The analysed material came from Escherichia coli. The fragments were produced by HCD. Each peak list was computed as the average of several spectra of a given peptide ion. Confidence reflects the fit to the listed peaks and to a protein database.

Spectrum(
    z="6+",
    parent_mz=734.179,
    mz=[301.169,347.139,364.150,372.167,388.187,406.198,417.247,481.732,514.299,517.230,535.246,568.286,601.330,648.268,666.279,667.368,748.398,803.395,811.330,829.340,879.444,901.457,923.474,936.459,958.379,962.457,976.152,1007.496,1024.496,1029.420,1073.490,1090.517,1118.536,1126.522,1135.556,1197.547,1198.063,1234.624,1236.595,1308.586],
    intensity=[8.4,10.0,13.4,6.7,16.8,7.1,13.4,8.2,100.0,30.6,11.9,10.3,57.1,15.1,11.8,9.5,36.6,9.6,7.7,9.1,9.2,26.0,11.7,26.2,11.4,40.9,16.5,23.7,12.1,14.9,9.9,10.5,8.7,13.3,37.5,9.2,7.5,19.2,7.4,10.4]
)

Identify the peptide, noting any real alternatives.
EIYEMYEAVSMQPSLRSEYEYPVFSHVQAGMFSPELR (confident)

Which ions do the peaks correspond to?
301.17 = y5(2+), 347.14 = int(SMQ), 364.15 = int(YEA), 372.17 = int(FSH), 388.19 = b3-18, 406.20 = b3, 417.25 = y3, 514.30 = y4, 517.23 = b4-18, 568.29 = y10(2+), 601.33 = y5, 648.27 = b5-18, 666.28 = b5, 748.40 = y6, 803.40 = y14(2+), 811.33 = b6-18, 829.34 = b6, 879.44 = y7, 901.46 = y16(2+), 936.46 = y8, 958.38 = b7, 976.15 = y25(3+), 1007.50 = y9, 1029.42 = b8, 1118.54 = y10-17, 1135.56 = y10, 1234.62 = y11